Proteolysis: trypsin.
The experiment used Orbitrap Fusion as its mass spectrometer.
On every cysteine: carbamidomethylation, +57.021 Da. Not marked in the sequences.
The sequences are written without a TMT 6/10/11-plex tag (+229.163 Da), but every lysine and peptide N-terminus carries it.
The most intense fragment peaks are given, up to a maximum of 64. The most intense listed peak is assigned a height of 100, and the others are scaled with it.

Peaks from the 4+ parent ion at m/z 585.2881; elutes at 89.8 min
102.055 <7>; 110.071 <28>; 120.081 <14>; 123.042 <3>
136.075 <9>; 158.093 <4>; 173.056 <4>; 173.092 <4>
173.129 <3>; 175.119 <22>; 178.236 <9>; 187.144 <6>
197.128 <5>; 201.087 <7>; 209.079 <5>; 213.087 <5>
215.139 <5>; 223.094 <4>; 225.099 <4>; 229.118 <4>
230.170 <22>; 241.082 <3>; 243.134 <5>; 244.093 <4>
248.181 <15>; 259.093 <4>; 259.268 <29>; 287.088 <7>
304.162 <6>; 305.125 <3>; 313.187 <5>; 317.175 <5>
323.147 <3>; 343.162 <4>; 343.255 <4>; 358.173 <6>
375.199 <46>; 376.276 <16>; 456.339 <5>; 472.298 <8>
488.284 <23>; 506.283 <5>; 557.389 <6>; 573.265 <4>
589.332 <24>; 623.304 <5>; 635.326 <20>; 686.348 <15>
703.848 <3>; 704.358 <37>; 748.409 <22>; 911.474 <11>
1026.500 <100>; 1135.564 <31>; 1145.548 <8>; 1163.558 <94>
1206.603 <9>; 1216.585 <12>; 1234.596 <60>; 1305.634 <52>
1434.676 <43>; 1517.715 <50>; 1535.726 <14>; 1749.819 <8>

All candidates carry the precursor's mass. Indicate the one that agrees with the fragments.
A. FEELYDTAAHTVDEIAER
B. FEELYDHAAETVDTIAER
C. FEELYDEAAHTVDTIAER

B, i.e. FEELYDHAAETVDTIAER.

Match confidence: 99%
Fragment matches: y1+ at 175.119 | y2+ at 304.162 | y3+ at 375.199 | y4+ at 488.284 | y5+ at 589.332 | y6+ at 704.358 | b2+ at 506.283 | b3+ at 635.326 | b4+ at 748.409 | b5+ at 911.474 | b6+ at 1026.500 | b7+ at 1163.558 | b8+ at 1234.596 | b9+ at 1305.634 | b10+ at 1434.676 | b11+ at 1535.726 | b13+ at 1749.819 | y1-NH3+ at 158.093 | y3-NH3+ at 358.173 | y6-H2O+ at 686.348 | b7-H2O+ at 1145.548 | b8-H2O+ at 1216.585 | b11-H2O+ at 1517.715 | a7+ at 1135.564 | a8+ at 1206.603 | int(AE-CO) at 173.092 | int(TI-CO) at 187.144 | int(TI-H2O) at 197.128 | int(AE) at 201.087 | int(TI) at 215.139 | int(EE-H2O) at 241.082 | int(EL) at 243.134 | int(EE) at 259.093 | immonium E at 102.055 | immonium H at 110.071 | immonium F at 120.081 | immonium Y at 136.075 | cleaved tag at 230.170